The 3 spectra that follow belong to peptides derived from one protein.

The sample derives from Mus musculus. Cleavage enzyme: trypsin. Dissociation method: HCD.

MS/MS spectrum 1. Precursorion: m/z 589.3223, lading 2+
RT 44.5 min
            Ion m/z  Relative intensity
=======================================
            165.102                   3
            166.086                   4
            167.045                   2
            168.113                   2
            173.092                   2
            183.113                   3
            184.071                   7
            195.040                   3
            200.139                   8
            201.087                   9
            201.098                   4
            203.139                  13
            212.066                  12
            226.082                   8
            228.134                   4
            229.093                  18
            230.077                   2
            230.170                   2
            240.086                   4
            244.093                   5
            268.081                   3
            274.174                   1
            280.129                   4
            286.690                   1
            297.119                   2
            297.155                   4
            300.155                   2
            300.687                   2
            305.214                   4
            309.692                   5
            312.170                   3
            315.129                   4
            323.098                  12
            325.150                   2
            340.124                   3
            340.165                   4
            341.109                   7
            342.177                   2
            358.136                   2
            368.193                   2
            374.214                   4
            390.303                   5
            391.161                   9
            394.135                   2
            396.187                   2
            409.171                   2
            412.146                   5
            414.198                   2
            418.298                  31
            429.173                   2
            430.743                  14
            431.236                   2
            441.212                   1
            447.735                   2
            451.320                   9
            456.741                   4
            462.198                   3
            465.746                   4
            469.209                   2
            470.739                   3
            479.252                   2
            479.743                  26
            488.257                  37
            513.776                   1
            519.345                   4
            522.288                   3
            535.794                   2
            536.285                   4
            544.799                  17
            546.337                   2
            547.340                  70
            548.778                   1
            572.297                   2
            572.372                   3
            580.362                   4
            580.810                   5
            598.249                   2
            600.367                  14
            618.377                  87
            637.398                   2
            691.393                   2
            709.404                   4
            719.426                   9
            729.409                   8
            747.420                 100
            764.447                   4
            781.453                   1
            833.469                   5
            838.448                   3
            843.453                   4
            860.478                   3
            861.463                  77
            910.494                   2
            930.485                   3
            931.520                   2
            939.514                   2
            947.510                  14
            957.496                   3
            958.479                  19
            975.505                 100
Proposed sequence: (tmtpro)-LEAENNLA
Chance of being right: 0.99
Peak annotations: 203.14 y2, 418.30 b1, 547.34 b2, 618.38 b3, 747.42 b4, 861.46 b5, 975.51 b6, 300.16 y3-NH3, 414.20 y4-NH3, 600.37 b3-H2O, 729.41 b4-H2O, 843.45 b5-H2O, 957.50 b6-H2O, 958.48 b6-NH3, 390.30 a1, 519.35 a2, 719.43 a4, 833.47 a5, 947.51 a6, 580.81 precursor-NH3²⁺, 173.09 internal EA-CO, 200.14 internal NL-CO, 201.09 internal EA, 201.10 internal NN-CO, 226.08 internal EN-H2O, 228.13 internal NL, 229.09 internal NN, 244.09 internal EN, 297.12 internal AEN-H2O, 315.13 internal AEN, 340.12 internal ENN-H2O, 342.18 internal NNL, 358.14 internal ENN, 429.17 internal AENN, 305.21 intact tag

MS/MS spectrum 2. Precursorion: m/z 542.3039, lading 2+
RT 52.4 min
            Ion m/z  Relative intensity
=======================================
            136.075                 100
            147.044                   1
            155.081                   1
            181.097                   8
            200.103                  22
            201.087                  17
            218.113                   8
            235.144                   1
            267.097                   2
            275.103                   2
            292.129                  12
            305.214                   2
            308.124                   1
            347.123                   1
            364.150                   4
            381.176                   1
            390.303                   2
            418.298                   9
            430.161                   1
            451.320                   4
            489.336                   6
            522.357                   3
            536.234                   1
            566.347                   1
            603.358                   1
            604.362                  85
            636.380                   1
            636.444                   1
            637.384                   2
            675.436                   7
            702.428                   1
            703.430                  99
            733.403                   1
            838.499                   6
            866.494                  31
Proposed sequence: (tmtpro)-LADVYQA
Chance of being right: 0.95
Peak annotations: 218.11 y2, 381.18 y3, 418.30 b1, 489.34 b2, 604.36 b3, 703.43 b4, 866.49 b5, 200.10 y2-H2O, 201.09 y2-NH3, 364.15 y3-NH3, 390.30 a1, 675.44 a4, 838.50 a5, 292.13 internal YQ, 136.08 imm. Y, 305.21 intact tag

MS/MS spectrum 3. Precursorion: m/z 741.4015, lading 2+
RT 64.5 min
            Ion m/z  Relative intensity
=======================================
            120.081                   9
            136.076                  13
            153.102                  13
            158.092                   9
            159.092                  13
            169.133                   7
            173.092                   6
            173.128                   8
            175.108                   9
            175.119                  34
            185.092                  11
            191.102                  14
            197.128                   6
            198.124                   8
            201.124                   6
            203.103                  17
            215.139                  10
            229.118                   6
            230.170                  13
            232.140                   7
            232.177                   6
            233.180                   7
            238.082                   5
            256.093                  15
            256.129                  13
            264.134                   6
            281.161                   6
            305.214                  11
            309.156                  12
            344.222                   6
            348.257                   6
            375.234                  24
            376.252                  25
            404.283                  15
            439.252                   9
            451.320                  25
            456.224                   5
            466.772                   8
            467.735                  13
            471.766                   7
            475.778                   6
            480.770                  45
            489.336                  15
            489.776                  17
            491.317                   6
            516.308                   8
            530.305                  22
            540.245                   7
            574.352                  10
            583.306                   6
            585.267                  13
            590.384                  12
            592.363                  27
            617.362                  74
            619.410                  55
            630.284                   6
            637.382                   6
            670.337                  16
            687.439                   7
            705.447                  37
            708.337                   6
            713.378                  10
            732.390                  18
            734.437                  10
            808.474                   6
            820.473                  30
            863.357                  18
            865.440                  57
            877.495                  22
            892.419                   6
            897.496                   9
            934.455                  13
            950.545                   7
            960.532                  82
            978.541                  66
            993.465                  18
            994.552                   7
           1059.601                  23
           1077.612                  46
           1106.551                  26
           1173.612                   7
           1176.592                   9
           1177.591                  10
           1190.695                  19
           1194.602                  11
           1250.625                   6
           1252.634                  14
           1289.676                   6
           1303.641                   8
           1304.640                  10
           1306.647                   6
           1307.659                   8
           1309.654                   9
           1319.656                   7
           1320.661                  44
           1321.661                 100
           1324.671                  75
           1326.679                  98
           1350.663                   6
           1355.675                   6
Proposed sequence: (tmtpro)-ALTC(cam)DLESLR
Chance of being right: 0.99
Peak annotations: 175.12 y1, 375.23 y3, 617.36 y5, 732.39 y6, 892.42 y7, 993.47 y8, 1106.55 y9, 376.25 b1, 489.34 b2, 590.38 b3, 865.44 b5, 1194.60 b8, 158.09 y1-NH3, 1176.59 b8-H2O, 1289.68 b9-H2O, 348.26 a1, 305.21 intact tag, 1177.59 b8-H2O isotope

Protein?
Glial fibrillary acidic protein (Gfap, P03995).

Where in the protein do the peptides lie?
LADVYQA (109-115), LEAENNLA (160-167), ALTCDLESLR (288-297).

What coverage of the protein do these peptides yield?
The sequence coverage is 25 of 430 residues, equal to 6%.